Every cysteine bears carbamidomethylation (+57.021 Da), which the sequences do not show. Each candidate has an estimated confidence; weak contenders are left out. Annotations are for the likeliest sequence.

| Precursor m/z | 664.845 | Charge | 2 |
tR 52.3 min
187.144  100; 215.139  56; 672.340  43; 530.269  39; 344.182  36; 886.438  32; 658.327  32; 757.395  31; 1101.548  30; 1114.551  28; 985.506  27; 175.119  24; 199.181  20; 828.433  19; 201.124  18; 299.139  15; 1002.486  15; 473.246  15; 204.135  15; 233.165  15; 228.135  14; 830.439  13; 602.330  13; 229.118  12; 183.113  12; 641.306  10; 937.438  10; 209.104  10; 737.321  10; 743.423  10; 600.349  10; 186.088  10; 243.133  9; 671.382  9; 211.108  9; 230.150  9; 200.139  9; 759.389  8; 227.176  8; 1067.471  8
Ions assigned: y_1 (175.119) | y_5 (473.246) | y_6 (530.269) | y_7 (658.327) | y_8 (757.395) | y_9 (886.438) | y_10 (985.506) | y_11 (1114.551) | b_2 (215.139) | b_3 (344.182) | y_7-NH3 (641.306) | a_2 (187.144) | int(QG) (186.088) | int(VQ-CO) (200.139) | int(EV-CO) (201.124) | int(EV-H2O) (211.108) | int(VQ) (228.135) | int(EV) (229.118) | int(IE) (243.133)
Call: TIEVEVQGPGSGR
Probability: 0.50
Lower-ranked matches: TLEVEVQGPGSGR (prob. 0.50)
Mass alone cannot separate the I and L versions.

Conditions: Digest: trypsin. The data come from Q Exactive.